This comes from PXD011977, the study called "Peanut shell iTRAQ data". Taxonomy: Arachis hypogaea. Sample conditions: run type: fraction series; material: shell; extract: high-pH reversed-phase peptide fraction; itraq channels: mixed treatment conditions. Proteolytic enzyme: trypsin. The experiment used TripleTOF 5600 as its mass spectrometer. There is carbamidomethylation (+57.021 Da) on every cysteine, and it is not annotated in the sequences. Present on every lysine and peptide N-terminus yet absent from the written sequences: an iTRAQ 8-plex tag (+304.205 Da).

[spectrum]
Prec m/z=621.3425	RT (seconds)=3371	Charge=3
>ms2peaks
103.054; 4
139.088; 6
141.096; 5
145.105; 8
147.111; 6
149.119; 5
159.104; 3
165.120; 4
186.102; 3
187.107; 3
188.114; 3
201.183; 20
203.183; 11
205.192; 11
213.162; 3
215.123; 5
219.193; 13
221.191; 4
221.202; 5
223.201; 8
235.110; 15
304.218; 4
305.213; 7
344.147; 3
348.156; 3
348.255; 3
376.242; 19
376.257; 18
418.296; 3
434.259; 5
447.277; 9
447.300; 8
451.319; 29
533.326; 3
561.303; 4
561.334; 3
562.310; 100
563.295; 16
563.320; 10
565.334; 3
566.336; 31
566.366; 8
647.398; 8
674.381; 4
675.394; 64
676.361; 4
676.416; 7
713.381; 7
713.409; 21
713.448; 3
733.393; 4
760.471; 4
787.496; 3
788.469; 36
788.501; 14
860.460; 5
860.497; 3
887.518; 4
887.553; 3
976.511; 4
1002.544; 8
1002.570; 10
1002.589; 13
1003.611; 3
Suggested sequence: AADLLVDFFDK (0.99)
Chemical formula: C73[13C]14H136N18[15N]2O24
Theoretical neutral mass: 1861.0447 Da
Precursor error: -20.9 ppm
Matched intensity: 51%
Backbone bonds with an ion: 10 of 10
Precursor neutral mass: 1861.006 Da
Residues the ladder does not order: none
Peak annotations:
- intact tag, 305.21
- a1, 348.26
- b1, 376.26
- b2, 447.28
- y1, 451.32
- b3, 562.31
- y2, 566.34
- a4, 647.40
- b4, 675.39
- y3, 713.41
- b5, 788.47
- y4, 860.50
- b6, 887.55
- b7, 1002.57